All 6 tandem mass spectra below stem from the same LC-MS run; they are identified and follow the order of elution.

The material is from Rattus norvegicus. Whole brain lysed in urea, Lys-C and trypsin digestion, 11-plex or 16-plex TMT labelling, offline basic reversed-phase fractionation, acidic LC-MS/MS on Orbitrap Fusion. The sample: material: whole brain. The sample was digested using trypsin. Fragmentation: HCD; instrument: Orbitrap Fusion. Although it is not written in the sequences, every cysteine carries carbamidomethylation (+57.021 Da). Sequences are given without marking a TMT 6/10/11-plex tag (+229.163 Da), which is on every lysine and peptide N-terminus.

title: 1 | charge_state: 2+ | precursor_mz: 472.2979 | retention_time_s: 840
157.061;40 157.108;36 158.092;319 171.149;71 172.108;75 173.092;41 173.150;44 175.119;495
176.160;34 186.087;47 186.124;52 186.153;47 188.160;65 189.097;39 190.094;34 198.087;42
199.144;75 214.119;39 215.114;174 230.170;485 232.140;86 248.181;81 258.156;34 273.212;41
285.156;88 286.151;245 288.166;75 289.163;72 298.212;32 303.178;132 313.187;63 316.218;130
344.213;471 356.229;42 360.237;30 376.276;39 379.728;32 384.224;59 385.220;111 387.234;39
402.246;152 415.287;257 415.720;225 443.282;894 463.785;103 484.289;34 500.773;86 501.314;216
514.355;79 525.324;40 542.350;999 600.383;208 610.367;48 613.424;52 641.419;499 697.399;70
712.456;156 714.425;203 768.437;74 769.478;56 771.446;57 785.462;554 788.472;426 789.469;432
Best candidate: NVVVAGR, confident
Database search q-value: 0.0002
Observed mass: 942.581 Da
Fragment matches: y1-H2O+ = 157.11 | y1-NH3+ = 158.09 | internal VV-CO = 171.15 | y1+ = 175.12 | internal VV = 199.14 | y2-NH3+ = 215.11 | whole tag = 230.17 | y2+ = 232.14 | y3-NH3+ = 286.15 | internal VVV = 298.21 | y3+ = 303.18 | a1+ = 316.22 | b1+ = 344.21 | y4-NH3+ = 385.22 | y4+ = 402.25 | a2+ = 415.29 | b2+ = 443.28 | precursor-NH3++ = 463.79 | y5-NH3+ = 484.29 | y5+ = 501.31 | a3+ = 514.36 | b3-NH3+ = 525.32 | b3+ = 542.35 | y6+ = 600.38 | a4+ = 613.42 | b4+ = 641.42 | b5+ = 712.46 | b6+ = 769.48

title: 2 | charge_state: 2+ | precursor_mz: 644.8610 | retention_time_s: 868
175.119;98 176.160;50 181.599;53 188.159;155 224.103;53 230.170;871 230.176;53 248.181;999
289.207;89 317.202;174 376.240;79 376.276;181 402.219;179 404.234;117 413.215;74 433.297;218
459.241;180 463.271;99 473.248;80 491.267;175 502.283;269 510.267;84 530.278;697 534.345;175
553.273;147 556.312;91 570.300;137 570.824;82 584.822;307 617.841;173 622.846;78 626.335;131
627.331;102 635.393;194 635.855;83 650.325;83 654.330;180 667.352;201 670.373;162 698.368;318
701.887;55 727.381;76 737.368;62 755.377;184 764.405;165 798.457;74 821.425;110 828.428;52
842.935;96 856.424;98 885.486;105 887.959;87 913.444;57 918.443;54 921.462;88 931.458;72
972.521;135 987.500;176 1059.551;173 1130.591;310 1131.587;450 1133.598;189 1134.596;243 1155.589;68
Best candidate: SSSYTTGK, confident
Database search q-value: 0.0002
Observed mass: 1287.707 Da
Fragment matches: whole tag = 230.17 | a1+ = 289.21 | b1+ = 317.20 | a2+ = 376.24 | y1+ = 376.28 | b2+ = 404.23 | y2+ = 433.30 | a3+ = 463.27 | b3+ = 491.27 | y3+ = 534.35 | a4+ = 626.34 | y4+ = 635.39 | precursor-H2O++ = 635.86 | b4+ = 654.33 | a5+ = 727.38 | b5-H2O+ = 737.37 | b5+ = 755.38 | y5+ = 798.46 | a6+ = 828.43 | b6+ = 856.42 | y6+ = 885.49 | b7+ = 913.44 | y7+ = 972.52

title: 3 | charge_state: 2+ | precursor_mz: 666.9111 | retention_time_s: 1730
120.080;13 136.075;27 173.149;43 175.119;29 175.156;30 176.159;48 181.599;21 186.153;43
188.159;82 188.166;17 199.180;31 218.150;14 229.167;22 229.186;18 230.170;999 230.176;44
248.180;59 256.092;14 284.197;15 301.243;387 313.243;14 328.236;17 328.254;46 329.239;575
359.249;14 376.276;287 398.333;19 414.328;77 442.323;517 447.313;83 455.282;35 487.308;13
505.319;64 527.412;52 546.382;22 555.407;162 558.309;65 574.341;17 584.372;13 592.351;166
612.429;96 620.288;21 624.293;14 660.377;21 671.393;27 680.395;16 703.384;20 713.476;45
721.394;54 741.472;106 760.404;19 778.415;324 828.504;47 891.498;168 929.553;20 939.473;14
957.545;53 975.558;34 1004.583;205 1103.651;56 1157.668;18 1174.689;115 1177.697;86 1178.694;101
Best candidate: VLIGESEK, confident
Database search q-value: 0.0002
Observed mass: 1331.808 Da
Fragment matches: whole tag = 230.17 | internal LIG = 284.20 | a1+ = 301.24 | b1+ = 329.24 | y1-NH3+ = 359.25 | y1+ = 376.28 | a2+ = 414.33 | b2+ = 442.32 | y2-H2O+ = 487.31 | y2+ = 505.32 | a3+ = 527.41 | b3+ = 555.41 | y3-H2O+ = 574.34 | y3+ = 592.35 | b4+ = 612.43 | y4-H2O+ = 703.38 | a5+ = 713.48 | y4+ = 721.39 | b5+ = 741.47 | y5-H2O+ = 760.40 | y5+ = 778.42 | b6+ = 828.50 | y6+ = 891.50 | a7+ = 929.55 | b7+ = 957.55 | y7+ = 1004.58

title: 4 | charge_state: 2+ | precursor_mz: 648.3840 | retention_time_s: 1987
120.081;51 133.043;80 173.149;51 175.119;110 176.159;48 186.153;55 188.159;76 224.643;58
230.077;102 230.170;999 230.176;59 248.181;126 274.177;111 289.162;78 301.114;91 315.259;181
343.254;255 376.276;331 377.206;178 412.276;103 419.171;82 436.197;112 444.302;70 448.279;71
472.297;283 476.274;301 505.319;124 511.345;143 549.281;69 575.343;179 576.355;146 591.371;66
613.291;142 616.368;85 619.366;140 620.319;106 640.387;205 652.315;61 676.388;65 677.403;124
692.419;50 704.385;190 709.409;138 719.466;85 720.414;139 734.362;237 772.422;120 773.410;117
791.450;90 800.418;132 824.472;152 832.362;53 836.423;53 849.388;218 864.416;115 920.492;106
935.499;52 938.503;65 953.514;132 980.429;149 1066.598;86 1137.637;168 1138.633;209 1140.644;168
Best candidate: LEFTAEK, confident
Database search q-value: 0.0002
Observed mass: 1294.753 Da
Fragment matches: immonium F = 120.08 | whole tag = 230.17 | a1+ = 315.26 | b1+ = 343.25 | y1+ = 376.28 | a2+ = 444.30 | b2+ = 472.30 | y2+ = 505.32 | y3+ = 576.36 | a3+ = 591.37 | b3+ = 619.37 | y4+ = 677.40 | a4+ = 692.42 | b4+ = 720.41 | b5+ = 791.45 | y5+ = 824.47 | b6+ = 920.49 | y6-H2O+ = 935.50 | y6+ = 953.51

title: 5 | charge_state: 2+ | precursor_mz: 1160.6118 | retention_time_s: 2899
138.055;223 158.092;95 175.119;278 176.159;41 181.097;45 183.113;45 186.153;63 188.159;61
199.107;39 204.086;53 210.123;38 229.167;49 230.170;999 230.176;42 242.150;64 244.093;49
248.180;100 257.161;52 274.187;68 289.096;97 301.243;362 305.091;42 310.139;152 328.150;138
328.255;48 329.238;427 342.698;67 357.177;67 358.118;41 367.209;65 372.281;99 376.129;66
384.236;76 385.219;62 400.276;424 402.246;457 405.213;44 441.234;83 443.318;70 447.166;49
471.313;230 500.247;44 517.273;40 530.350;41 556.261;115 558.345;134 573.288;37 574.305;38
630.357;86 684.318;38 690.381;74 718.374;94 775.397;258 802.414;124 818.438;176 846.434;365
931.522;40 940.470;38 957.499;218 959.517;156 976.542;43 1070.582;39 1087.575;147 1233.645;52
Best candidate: VAASCGAIQYIPTELDQVR, confident
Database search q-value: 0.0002
Observed mass: 2319.209 Da
Fragment matches: y1-NH3+ = 158.09 | y1+ = 175.12 | internal PT-H2O = 181.10 | internal PT = 199.11 | whole tag = 230.17 | internal IQ = 242.15 | internal DQ = 244.09 | y2-NH3+ = 257.16 | y2+ = 274.19 | internal CGA = 289.10 | a1+ = 301.24 | internal SCG = 305.09 | internal PTE-H2O = 310.14 | internal PTE = 328.15 | b1+ = 329.24 | internal LDQ = 357.18 | a2+ = 372.28 | internal ASCG = 376.13 | y3-H2O+ = 384.24 | y3-NH3+ = 385.22 | b2+ = 400.28 | y3+ = 402.25 | internal IQY = 405.21 | internal IPTE = 441.23 | a3+ = 443.32 | b3+ = 471.31 | y4-NH3+ = 500.25 | y4+ = 517.27 | a4+ = 530.35 | internal PTELD = 556.26 | b4+ = 558.35 | y5+ = 630.36 | internal PTELDQ = 684.32 | a5+ = 690.38 | b5+ = 718.37 | b6+ = 775.40 | a7+ = 818.44 | b7+ = 846.43 | a8+ = 931.52 | y8-NH3+ = 940.47 | y8+ = 957.50 | b8+ = 959.52 | y9+ = 1070.58 | b9+ = 1087.58 | y10+ = 1233.65

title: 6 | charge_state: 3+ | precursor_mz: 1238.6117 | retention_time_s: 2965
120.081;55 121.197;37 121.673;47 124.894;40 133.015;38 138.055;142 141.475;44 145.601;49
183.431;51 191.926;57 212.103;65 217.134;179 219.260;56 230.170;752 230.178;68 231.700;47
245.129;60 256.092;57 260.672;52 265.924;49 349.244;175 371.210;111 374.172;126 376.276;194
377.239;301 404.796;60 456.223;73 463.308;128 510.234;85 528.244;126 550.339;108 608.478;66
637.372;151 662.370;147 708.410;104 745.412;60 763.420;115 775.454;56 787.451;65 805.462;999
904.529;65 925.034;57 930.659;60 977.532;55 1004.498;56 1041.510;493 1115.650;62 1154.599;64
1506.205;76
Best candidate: FPTSTYDLSGPEGPGPFEASQAADSAVPASSSK, probable
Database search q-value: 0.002
Observed mass: 3712.813 Da
Fragment matches: immonium F = 120.08 | internal GPG = 212.10 | internal PF-CO = 217.13 | whole tag = 230.17 | internal PF = 245.13 | a1+ = 349.24 | internal PFE = 374.17 | y1+ = 376.28 | b1+ = 377.24 | y2+ = 463.31 | internal PGPFE = 528.24 | y3+ = 550.34 | y4+ = 637.37 | b4+ = 662.37 | y5+ = 708.41 | b5-H2O+ = 745.41 | b5+ = 763.42 | y6-H2O+ = 787.45 | y6+ = 805.46 | y7+ = 904.53 | b7+ = 1041.51 | b8+ = 1154.60